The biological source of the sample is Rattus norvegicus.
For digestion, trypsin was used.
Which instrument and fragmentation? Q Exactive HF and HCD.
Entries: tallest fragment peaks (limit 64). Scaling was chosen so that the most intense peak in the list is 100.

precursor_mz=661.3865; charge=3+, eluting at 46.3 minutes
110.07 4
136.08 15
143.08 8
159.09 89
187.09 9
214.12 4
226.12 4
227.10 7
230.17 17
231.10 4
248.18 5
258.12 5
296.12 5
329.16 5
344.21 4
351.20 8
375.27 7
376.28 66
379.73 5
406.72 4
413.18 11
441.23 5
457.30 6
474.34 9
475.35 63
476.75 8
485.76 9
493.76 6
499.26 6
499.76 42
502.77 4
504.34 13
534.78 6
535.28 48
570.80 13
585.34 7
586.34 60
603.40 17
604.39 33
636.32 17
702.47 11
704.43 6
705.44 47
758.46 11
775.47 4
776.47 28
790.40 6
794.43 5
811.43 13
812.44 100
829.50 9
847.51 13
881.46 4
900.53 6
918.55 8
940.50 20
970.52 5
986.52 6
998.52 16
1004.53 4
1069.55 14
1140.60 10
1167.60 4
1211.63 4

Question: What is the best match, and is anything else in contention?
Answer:
* [+229.1629]-DYQPGITYIVVQK[+229.1629] | very strong

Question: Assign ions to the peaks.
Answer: 136.08 (Y immonium); 230.17 (intact tag); 376.28 (y1); 504.34 (y2); 603.40 (y3); 636.32 (b3); 702.47 (y4); 790.40 (b5); 986.52 (b7-H2O); 1004.53 (b7); 1167.60 (b8)

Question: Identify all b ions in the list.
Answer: b3, b5, b7 and b8.

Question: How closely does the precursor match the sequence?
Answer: theoretical_mz=661.3836; error=+4.4 ppm.